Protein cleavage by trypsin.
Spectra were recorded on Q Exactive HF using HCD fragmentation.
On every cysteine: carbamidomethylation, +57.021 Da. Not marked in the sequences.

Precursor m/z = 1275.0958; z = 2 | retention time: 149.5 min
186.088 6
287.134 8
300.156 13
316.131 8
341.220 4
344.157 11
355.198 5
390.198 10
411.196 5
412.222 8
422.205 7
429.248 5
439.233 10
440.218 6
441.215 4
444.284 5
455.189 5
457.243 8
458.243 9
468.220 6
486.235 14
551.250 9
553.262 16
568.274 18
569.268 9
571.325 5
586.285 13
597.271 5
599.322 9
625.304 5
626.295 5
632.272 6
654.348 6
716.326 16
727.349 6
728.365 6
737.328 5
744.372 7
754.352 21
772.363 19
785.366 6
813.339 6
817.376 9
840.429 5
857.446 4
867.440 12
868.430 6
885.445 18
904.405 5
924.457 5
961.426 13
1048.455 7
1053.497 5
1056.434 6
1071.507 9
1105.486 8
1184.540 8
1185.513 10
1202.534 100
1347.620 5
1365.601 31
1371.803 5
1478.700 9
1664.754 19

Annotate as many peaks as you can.
186.09: GQ internal
287.13: b3
300.16: GLE internal
316.13: EW internal
344.16: b4
390.20: y3
429.25: a5
439.23: b5-H2O
440.22: b5-NH3
457.24: b5
486.24: GLEW internal
553.26: y4
568.27: b6-H2O
586.29: b6
716.33: y5
744.37: a7
754.35: b7-H2O
772.36: b7
817.38: y6
867.44: b8-H2O
868.43: b8-NH3
885.45: b8
904.41: y7
924.46: b9-H2O
961.43: y8
1048.46: y9
1053.50: b10-H2O
1071.51: b10
1105.49: y10
1184.54: y11-H2O
1185.51: y11-NH3
1202.53: y11
1365.60: y12
1478.70: y13
1664.75: y15

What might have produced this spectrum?
TGQGLEWIGEIYPGSGSTYYNEK
Confidence: 99%

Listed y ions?
y3, y4, y5, y6, y7, y8, y9, y10, y11, y12, y13 and y15.